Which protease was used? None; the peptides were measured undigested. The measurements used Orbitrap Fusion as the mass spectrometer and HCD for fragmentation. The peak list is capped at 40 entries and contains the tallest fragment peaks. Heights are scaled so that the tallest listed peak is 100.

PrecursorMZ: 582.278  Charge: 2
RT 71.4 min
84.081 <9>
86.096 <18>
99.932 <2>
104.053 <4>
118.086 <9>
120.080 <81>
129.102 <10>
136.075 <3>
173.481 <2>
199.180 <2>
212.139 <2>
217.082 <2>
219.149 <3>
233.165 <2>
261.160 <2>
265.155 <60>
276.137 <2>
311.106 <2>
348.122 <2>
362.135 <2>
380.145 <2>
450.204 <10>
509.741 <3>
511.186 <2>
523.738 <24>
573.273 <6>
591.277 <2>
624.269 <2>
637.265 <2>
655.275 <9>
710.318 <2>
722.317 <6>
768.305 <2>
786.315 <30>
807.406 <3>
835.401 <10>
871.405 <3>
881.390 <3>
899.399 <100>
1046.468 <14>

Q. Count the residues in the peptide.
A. A total of 9 residues.

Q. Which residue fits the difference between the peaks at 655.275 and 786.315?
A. The spacing of 131.040 matches methionine (M), whose residue mass is 131.040.

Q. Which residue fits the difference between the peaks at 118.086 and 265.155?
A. The gap amounts to 147.069; the matching residue is phenylalanine (F) at residue mass 147.068.

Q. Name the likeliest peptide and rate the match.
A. KM[Oxidation]YSEMIFV (very high, 99%)

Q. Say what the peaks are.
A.
ion	m/z
y1 +V	118.086
y2 +F	265.155
b2 +KM[Oxidation]	276.137
b5 +YSE	655.275
b6 +M	786.315
b7 +I	899.399
b7++	450.204
b8 +F	1046.468
b8++	523.738
b2-CH4SO	212.139
b5-CH4SO	591.277
b5-H2O	637.265
b6-CH4SO	722.317
b6-H2O	768.305
b7-CH4SO	835.401
b7-H2O	881.390
a7	871.405
p-H2O++	573.273
internal SE	217.082
internal IF-CO	233.165
internal IF	261.160
internal M[Oxidation]Y	311.106
internal SEM	348.122
internal YSE-H2O	362.135
internal YSE	380.145
internal YSEM	511.186
Imm-K-NH3	84.081
Imm-L/I	86.096
Imm-M	104.053
Imm-F	120.080
Imm-Y	136.075

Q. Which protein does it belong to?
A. AarF domain-containing protein kinase 1 (ADCK1, Q86TW2), residues 300 to 308.

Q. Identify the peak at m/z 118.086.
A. That's y1 at m/z 118.086, in other words the last residue (V), charge 1+.

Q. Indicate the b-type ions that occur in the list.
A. b2, b5, b6, b7 and b8.

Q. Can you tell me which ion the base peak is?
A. That peak, m/z 899.399, is b7: the first 7 residues (KMYSEMI), charge 1+.